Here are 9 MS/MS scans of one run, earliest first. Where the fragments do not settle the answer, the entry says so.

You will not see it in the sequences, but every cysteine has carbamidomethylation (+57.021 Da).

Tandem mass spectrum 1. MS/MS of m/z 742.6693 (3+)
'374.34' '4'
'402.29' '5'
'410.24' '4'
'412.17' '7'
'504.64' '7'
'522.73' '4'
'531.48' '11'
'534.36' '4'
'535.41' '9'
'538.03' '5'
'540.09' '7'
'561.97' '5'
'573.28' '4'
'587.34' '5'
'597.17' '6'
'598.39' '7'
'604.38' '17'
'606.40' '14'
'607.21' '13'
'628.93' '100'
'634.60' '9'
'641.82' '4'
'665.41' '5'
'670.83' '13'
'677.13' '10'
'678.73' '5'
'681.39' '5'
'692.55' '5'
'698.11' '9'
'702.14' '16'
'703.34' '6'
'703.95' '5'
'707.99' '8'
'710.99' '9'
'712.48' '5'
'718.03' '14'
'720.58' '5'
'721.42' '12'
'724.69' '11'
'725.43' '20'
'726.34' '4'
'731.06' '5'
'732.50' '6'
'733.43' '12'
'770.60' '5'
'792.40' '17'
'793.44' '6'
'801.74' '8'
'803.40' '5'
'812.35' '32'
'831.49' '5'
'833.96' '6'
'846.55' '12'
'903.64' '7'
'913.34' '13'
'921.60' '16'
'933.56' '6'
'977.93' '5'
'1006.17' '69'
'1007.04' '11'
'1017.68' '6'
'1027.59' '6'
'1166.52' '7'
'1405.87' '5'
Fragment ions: none
Match: unidentified
Precursor neutral mass: 2224.986 Da

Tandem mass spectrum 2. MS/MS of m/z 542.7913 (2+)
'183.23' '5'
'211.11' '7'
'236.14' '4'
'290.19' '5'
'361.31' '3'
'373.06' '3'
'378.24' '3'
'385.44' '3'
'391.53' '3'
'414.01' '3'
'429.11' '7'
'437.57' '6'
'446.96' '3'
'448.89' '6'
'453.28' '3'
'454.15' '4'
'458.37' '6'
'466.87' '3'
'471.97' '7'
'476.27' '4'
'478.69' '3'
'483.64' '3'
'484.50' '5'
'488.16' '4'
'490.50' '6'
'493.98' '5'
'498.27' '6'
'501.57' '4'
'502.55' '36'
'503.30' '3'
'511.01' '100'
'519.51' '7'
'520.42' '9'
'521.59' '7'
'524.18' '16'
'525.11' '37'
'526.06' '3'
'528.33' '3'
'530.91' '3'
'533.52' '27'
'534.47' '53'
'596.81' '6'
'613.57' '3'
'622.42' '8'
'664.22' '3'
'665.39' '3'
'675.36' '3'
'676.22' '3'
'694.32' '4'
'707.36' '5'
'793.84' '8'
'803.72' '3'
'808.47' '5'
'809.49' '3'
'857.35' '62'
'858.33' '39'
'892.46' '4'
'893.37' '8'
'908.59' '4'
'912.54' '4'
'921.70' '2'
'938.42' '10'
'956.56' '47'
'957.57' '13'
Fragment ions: y7 at 857.35, y8 at 956.56, y7 13C at 858.33, precursor-H2O(2+) at 533.52, y8 13C at 957.57, b8 at 938.42, b2-NH3 at 211.11, y6 at 694.32, y4-H2O at 476.27
Match: KVYSLM(+15.99)AEK [0.90]
Chemical formula: C48H81N11O15S
Precursor neutral mass: 1083.568 Da
Order taken from the database: S4-E8

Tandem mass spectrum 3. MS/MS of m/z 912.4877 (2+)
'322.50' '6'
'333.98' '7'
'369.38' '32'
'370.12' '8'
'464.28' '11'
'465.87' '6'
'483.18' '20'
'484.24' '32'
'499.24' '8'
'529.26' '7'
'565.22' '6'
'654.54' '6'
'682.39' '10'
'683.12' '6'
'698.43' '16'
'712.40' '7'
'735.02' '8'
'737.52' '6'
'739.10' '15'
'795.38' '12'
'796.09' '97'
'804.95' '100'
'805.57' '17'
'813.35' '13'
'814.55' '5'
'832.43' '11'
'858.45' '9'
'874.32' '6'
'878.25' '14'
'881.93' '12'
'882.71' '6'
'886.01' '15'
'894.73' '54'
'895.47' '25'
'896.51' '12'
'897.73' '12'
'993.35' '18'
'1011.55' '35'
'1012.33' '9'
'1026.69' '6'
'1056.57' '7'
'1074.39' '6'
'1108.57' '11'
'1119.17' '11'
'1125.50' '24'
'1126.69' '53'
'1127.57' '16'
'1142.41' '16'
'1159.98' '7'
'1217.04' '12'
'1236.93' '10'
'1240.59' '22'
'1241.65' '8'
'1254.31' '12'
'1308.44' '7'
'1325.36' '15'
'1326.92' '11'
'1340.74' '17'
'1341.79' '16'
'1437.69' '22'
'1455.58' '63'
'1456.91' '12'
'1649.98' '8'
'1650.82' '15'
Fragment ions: none
Match: no confident match
Precursor neutral mass: 1822.961 Da

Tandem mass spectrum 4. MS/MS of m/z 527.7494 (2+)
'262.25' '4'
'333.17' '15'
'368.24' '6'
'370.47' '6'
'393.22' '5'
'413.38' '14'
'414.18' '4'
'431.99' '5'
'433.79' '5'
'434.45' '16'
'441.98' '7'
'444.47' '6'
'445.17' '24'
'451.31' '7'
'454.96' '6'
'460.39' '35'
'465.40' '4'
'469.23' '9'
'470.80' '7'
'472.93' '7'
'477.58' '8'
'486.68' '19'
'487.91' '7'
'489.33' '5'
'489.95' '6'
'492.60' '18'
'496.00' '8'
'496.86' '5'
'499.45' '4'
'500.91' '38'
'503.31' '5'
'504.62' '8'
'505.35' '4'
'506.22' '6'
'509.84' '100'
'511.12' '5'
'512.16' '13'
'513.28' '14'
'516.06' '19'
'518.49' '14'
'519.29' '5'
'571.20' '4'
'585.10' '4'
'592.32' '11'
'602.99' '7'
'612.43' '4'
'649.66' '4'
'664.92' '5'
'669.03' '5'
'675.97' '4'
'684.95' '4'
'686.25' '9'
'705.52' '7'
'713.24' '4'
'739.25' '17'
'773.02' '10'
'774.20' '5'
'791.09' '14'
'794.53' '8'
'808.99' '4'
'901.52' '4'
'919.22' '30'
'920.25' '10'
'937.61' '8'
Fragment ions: b8-H2O(2+) at 460.39, b3-H2O at 445.17, b4-H2O at 516.06, y7 at 739.25, y4 at 434.45, y3 at 333.17, y6 at 592.32, b8(2+) at 469.23, y5-H2O at 503.31
Match: EWM(+15.99)ASTSKV [0.80]
Precursor neutral mass: 1053.484 Da

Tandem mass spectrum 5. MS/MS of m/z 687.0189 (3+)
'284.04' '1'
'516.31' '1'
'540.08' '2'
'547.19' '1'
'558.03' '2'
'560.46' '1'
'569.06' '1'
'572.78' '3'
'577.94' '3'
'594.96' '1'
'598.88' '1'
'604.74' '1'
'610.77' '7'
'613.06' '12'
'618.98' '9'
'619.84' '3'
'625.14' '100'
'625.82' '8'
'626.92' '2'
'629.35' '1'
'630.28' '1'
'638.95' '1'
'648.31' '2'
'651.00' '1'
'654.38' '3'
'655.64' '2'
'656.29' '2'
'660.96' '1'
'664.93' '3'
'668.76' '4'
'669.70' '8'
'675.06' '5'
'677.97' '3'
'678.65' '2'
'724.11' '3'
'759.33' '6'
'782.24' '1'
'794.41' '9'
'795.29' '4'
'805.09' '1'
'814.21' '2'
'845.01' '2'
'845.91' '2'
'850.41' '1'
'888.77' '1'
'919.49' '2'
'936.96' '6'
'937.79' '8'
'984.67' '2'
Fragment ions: none
Match: unidentified
Precursor neutral mass: 2058.035 Da

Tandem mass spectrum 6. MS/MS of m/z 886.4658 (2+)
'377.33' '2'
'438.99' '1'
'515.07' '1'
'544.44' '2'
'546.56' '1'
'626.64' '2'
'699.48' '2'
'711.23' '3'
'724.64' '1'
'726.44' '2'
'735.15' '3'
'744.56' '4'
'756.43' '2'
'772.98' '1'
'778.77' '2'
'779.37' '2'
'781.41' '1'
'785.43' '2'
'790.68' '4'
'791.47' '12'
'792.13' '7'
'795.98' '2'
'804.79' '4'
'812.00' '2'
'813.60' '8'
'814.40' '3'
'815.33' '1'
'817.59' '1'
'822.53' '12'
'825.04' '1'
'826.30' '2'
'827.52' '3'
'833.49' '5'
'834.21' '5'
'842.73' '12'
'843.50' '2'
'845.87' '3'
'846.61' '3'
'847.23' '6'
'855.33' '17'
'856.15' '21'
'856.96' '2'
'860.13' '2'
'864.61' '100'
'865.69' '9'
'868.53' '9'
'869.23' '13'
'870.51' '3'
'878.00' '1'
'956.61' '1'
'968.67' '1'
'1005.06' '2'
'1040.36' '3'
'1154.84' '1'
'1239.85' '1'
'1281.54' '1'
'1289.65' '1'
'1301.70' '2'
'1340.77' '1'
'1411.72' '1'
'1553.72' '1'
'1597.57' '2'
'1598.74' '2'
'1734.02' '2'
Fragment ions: none
Match: not identified
Precursor neutral mass: 1770.917 Da

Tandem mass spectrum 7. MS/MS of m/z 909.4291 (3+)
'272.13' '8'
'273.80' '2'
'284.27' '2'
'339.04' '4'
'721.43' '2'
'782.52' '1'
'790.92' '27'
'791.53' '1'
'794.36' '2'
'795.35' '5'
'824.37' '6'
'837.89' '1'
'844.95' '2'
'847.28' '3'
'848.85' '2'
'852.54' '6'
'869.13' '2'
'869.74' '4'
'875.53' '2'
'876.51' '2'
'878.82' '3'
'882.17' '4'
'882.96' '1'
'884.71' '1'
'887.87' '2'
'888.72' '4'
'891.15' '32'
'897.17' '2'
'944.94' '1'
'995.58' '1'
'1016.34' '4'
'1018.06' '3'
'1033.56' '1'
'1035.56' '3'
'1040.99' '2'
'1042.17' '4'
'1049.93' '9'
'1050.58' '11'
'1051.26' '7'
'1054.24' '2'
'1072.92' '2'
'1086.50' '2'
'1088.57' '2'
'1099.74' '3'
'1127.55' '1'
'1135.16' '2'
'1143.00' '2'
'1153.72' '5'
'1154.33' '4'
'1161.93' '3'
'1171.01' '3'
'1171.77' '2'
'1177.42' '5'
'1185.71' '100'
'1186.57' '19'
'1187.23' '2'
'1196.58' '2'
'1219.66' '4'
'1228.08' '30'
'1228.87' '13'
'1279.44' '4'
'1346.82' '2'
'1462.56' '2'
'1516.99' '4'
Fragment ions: none
Match: no confident match
Precursor neutral mass: 2725.265 Da

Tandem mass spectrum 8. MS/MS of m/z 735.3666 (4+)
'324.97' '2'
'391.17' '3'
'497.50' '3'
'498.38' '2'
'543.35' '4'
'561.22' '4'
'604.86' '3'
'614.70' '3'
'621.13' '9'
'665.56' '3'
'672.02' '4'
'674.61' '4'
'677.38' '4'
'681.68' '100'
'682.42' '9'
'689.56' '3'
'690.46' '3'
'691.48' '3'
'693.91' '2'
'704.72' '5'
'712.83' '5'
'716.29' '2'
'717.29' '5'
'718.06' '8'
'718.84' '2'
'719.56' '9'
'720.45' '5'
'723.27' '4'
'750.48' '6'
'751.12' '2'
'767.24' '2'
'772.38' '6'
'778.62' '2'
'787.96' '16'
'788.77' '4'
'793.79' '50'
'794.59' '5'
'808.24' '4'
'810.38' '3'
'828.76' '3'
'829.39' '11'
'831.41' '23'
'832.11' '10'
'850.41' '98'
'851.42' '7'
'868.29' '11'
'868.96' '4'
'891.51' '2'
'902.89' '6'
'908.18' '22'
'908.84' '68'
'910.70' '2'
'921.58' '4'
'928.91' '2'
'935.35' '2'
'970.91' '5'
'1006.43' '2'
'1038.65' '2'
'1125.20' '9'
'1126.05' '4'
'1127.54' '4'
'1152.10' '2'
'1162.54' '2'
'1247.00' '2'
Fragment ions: none
Match: no confident match
Precursor neutral mass: 2937.437 Da

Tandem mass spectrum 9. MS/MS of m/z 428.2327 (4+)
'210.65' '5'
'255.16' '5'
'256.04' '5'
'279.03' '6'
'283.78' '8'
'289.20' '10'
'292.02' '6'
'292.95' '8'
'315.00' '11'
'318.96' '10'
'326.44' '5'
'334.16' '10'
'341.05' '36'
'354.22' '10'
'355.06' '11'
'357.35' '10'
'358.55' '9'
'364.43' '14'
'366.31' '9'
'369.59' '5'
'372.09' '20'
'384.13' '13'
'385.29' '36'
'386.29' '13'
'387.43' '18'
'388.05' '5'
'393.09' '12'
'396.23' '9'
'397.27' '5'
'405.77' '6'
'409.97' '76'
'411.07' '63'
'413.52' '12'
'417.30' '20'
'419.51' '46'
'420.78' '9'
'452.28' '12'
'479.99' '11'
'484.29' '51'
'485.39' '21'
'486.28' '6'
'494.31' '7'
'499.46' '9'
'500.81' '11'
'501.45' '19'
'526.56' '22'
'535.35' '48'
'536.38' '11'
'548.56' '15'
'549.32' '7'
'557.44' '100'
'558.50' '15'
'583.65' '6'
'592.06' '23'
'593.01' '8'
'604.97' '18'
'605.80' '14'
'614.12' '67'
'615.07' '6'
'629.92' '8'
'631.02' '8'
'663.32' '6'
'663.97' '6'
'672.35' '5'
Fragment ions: none
Match: no reliable match
Precursor neutral mass: 1708.902 Da

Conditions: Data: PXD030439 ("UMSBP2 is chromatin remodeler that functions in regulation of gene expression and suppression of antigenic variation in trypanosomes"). The sample originates from Trypanosoma brucei. Cell lysate passed over TbUMSBP2 affinity column; high-salt eluates separated by SDS-PAGE, bands excised and trypsin-digested; peptides analysed by LC-MS/MS on LTQ Orbitrap. Conditions of this sample: material: cell lysate; treatment: affinity pull-down with TbUMSBP2 bait; extract: high-salt eluate, SDS-PAGE gel band, tryptic digest. The enzyme used for digestion was trypsin. Instrument = LTQ Orbitrap; fragmentation = CID. Expect fragment mass errors of up to 0.5 m/z.